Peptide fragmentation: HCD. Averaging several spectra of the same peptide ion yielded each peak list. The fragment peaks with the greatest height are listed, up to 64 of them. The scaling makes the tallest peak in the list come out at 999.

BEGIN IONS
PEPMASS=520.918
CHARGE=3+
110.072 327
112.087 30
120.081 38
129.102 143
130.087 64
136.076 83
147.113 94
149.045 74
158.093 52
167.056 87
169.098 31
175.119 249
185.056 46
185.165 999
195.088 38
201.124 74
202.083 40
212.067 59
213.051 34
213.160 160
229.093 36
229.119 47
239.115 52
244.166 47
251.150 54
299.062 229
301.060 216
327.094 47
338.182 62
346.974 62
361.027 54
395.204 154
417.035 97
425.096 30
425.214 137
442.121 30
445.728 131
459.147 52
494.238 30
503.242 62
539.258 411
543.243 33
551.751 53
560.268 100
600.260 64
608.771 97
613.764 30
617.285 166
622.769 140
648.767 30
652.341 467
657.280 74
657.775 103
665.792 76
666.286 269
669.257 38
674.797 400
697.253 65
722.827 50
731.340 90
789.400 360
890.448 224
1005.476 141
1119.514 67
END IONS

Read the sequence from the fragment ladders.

Given a precursor m/z of 520.918 and a charge of 3+, the neutral mass equals 1559.732 Da.

In the y series, reading runs from the C-terminus and begins at water plus a proton (19.018):
y1 175.119: +156.101 = R
y2 338.182: +163.063 = Y
y3 425.214: +87.032 = S
y4 539.258: +114.044 = N
y5 652.341: +113.083 = L/I
y6 789.400: +137.059 = H
y7 890.448: +101.048 = T
y8 1005.476: +115.028 = D
y9 1119.514: +114.038 = N
Gap from the last y ion to MH+: 441.23 = an unresolved gap

Result: <gap 441.23>NDTHLNSYR, incomplete where a mass is shown. Mass does not tell L from I, so L stands for either.

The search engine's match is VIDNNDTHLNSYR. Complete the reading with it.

441.23 Da is VIDN, whose residues add up to 441.222.
The whole peptide comes to 1559.733 Da, against 1559.732 measured.

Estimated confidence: 99%
Annotation: {"185.165": "a2", "652.341": "y5", "539.258": "y4", "674.797": "y11^2+", "789.400": "y6", "110.072": "imm(H)", "666.286": "y11-NH3^2+", "175.119": "y1", "890.448": "y7", "617.285": "y10^2+", "213.160": "b2", "395.204": "y6^2+", "1005.476": "y8", "425.214": "y3", "445.728": "y7^2+", "560.268": "y9^2+", "608.771": "y10-NH3^2+", "731.340": "y12^2+", "136.076": "imm(Y)", "665.792": "y11-H2O^2+", "201.124": "internal ID-CO", "1119.514": "y9", "338.182": "y2", "503.242": "y8^2+", "251.150": "internal HL", "551.751": "y9-NH3^2+", "459.147": "internal DNND", "158.093": "y1-NH3", "239.115": "internal TH", "722.827": "y12-NH3^2+", "229.119": "internal ID", "202.083": "internal NS", "229.093": "internal NN", "494.238": "y8-H2O^2+", "112.087": "imm(R-NH3)"}